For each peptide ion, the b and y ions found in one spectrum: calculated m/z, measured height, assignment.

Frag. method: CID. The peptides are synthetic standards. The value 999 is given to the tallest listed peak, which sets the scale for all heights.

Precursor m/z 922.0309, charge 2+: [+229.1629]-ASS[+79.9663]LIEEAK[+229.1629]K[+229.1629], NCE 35
301.207 110 b1
376.276 390 y1
388.239 80 b2
555.238 10 b3
588.374 120 y6(2+)
644.916 70 y7(2+)
668.322 40 b4
728.415 70 y8(2+)
733.534 599 y2
734.397 999 b9(2+)
771.931 120 y9(2+)
781.406 450 b5
804.571 719 y3
910.448 180 b6
933.613 539 y4
1039.491 320 b7
1062.656 679 y5
1110.528 140 b8
1175.740 290 y6
1288.824 400 y7
1455.822 20 y8
1467.786 170 b9
1542.854 30 y9

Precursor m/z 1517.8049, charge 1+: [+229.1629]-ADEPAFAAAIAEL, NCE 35
545.277 190 b3
642.330 50 b4
713.367 120 b5
860.435 290 b6
931.472 380 b7
973.535 30 y10
1002.509 559 b8
1073.547 999 b9
1186.631 769 b10
1257.668 420 b11
1386.710 609 b12

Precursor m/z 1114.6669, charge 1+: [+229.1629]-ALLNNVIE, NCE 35
414.291 100 b2
527.375 140 b3
641.418 150 b4
755.461 480 b5
814.467 10 y7
854.530 999 b6
967.614 899 b7

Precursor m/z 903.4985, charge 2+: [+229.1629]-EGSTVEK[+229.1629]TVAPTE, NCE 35
346.161 30 y3
359.213 20 b1
416.234 10 b2
417.198 20 y4
487.790 20 y7(2+)
503.266 10 b3
595.345 60 b7(2+)
601.845 10 y9(2+)
604.314 40 b4
645.869 220 b8(2+)
695.885 470 y11(2+)
703.382 40 b5
730.922 999 b10(2+)
779.448 20 b11(2+)
829.972 60 b12(2+)
832.425 60 b6
974.572 40 y7
1103.615 30 y8
1189.683 20 b7
1202.683 10 y9
1290.731 10 b8
1303.731 20 y10
1389.799 50 b9
1390.763 30 y11
1447.784 20 y12
1460.836 60 b10

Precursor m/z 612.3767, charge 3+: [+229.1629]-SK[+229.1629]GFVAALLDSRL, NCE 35
375.235 310 y3
439.779 30 b4(2+)
489.313 40 b5(2+)
490.262 70 y4
524.831 60 b6(2+)
560.350 210 b7(2+)
616.892 40 b8(2+)
673.434 50 b9(2+)
674.460 20 b2
716.430 20 y6
731.482 999 b3
787.467 20 y7
858.504 20 y8

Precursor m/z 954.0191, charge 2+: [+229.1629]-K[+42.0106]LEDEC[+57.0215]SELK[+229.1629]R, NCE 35
400.276 290 b1
511.287 20 y6(2+)
513.360 140 b2
532.377 40 y2
567.271 30 b7(2+)
575.808 150 y7(2+)
633.321 60 y8(2+)
642.402 210 b3
645.461 230 y3
688.334 10 b9(2+)
754.385 70 y10(2+)
757.429 999 b4
774.503 50 y4
861.536 80 y5
866.963 290 b10(2+)
886.472 190 b5
1021.566 230 y6
1046.503 60 b6
1133.535 130 b7
1150.609 859 y7
1262.577 160 b8
1265.636 250 y8
1375.661 60 b9
1394.678 140 y9
1507.762 230 y10
1732.919 160 b10

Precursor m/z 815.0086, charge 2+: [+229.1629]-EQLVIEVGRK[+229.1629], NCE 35
359.213 423 b1
376.276 730 y1
487.271 384 b2
515.335 77 y7(2+)
532.377 38 y2
571.877 423 y8(2+)
589.398 307 y3
600.355 538 b3
627.374 230 b9(2+)
635.906 461 y9(2+)
688.467 960 y4
699.424 999 b4
930.593 538 y6
941.551 653 b6
1029.662 346 y7
1040.619 192 b7
1097.640 115 b8
1142.746 269 y8
1253.741 461 b9
1270.804 269 y9

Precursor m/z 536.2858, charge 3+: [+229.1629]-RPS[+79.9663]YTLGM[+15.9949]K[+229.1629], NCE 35
193.639 50 b1(2+)
242.166 30 b2(2+)
262.159 20 y2(2+)
290.670 30 y3(2+)
325.665 80 b3(2+)
347.212 40 y4(2+)
376.276 260 y1
386.271 300 b1
397.736 10 y5(2+)
407.197 40 b4(2+)
457.720 220 b5(2+)
479.267 90 y6(2+)
523.311 170 y2
542.773 80 b7(2+)
562.767 40 y7(2+)
580.333 999 y3
611.293 220 y8(2+)
616.291 160 b8(2+)
650.322 20 b3
693.417 480 y4
794.464 200 y5
914.433 30 b5
957.528 80 y6

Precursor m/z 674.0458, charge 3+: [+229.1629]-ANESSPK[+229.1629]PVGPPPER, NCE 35
301.207 40 b1
401.214 10 y3
415.250 40 b2
498.267 30 y4
544.293 170 b3
586.837 999 b7(2+)
595.320 130 y5
603.364 20 y9(2+)
631.325 60 b4
635.364 80 b8(2+)
652.341 529 y6
684.898 240 b9(2+)
695.406 50 y11(2+)
713.409 260 b10(2+)
718.357 140 b5
738.922 300 y12(2+)
751.410 20 y7
761.935 60 b11(2+)
803.444 50 y13(2+)
810.461 20 b12(2+)
848.462 410 y8
860.465 140 y14(2+)
923.509 330 b14(2+)
1172.668 30 b7
1302.773 20 y10
1368.789 10 b9
1425.810 20 b10

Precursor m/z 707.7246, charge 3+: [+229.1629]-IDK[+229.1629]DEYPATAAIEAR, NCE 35
246.156 240 y2
315.682 40 y6(2+)
343.254 50 b1
375.199 20 y3
408.273 60 b3(2+)
450.251 10 y9(2+)
458.281 290 b2
465.787 999 b4(2+)
488.283 30 y4
530.308 629 b5(2+)
559.320 70 y5
611.840 949 b6(2+)
630.357 100 y6
660.366 110 b7(2+)
695.885 120 b8(2+)
731.405 120 y7
746.408 160 b9(2+)
781.927 390 b10(2+)
802.442 100 y8
817.445 949 b11(2+)
832.446 619 y13(2+)
873.988 140 b12(2+)
889.960 240 y14(2+)
899.495 689 y9
930.566 80 b4
938.509 869 b13(2+)
974.027 170 b14(2+)
1059.609 50 b5
1062.558 220 y10
1191.600 280 y11
1222.672 110 b6
1306.627 30 y12
1390.762 10 b8

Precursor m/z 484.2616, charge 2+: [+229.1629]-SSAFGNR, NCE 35
175.119 825 y1
247.130 130 y4(2+)
289.162 130 y2
317.202 261 b1
326.164 87 y6(2+)
346.183 261 y3
404.234 956 b2
493.252 174 y4
564.289 217 y5
622.340 869 b4
651.321 391 y6
679.361 565 b5
793.404 999 b6

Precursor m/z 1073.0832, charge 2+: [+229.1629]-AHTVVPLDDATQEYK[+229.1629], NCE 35
376.276 70 y1
438.266 90 b2
474.297 20 b7(2+)
539.314 290 b3
638.382 430 b4
668.382 60 y3
675.367 30 b11(2+)
737.451 639 b5
739.396 20 b12(2+)
796.440 30 y4
834.503 40 b6
897.488 40 y5
922.983 100 y14(2+)
947.588 30 b7
968.525 320 y6
1062.615 160 b8
1083.552 200 y7
1177.641 130 b9
1198.579 70 y8
1248.679 10 b10
1311.663 40 y9
1408.716 999 y10
1477.785 30 b12
1507.784 190 y11
1606.827 140 b13
1707.900 80 y13
1769.891 50 b14
1844.959 20 y14

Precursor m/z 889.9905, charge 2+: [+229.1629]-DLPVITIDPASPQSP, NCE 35
345.197 20 b1
428.214 411 y4
458.281 59 b2
515.246 157 y5
654.402 353 b4
683.336 744 y7
767.486 568 b5
798.363 803 y8
868.534 98 b6
911.447 59 y9
981.618 999 b7
1012.495 431 y10
1096.645 999 b8
1125.579 274 y11
1264.735 274 b10
1321.700 39 y13
1351.767 960 b11
1576.878 20 b13

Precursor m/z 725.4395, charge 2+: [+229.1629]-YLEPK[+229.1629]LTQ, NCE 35
248.124 50 y2
393.234 320 b1
408.263 40 y5(2+)
472.784 20 y6(2+)
506.318 250 b2
529.326 100 y7(2+)
545.339 290 b5(2+)
601.881 400 b6(2+)
635.360 829 b3
652.405 589 b7(2+)
718.466 70 y4
815.519 999 y5
944.561 230 y6
1057.646 330 y7
1089.671 20 b5
1202.755 50 b6